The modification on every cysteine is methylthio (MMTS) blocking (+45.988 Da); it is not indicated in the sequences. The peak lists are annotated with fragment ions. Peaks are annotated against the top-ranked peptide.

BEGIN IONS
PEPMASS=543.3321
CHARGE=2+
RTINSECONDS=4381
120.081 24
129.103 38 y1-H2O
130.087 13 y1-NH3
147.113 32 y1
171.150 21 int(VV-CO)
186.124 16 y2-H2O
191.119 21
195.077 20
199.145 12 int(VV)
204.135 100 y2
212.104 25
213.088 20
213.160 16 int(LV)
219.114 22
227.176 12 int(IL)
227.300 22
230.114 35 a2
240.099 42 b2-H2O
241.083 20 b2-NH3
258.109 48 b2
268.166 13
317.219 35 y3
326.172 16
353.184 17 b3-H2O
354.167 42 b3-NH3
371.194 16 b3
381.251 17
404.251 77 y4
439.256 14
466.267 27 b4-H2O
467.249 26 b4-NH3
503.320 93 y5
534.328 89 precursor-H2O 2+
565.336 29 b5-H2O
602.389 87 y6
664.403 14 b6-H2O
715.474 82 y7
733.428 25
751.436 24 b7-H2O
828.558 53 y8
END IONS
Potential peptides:
- QEILVVSIGK (0.99)
Modifications: none
Calculated monoisotopic mass: 1084.6492 Da
Mass error: +0.4 ppm
Order not fixed by the main ion series: Q1-E2

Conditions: Source organism: Arabidopsis thaliana. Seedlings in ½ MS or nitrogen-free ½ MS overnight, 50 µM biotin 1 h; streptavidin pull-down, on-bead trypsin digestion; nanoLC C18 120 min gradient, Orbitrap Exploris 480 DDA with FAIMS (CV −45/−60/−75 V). The sample: strain: Col-0; material: seedlings, 7-day-old; extract: streptavidin pull-down of biotinylated proteins, on-bead trypsin digest. Digestion was done with trypsin. Measured on Orbitrap Exploris 480 (HCD).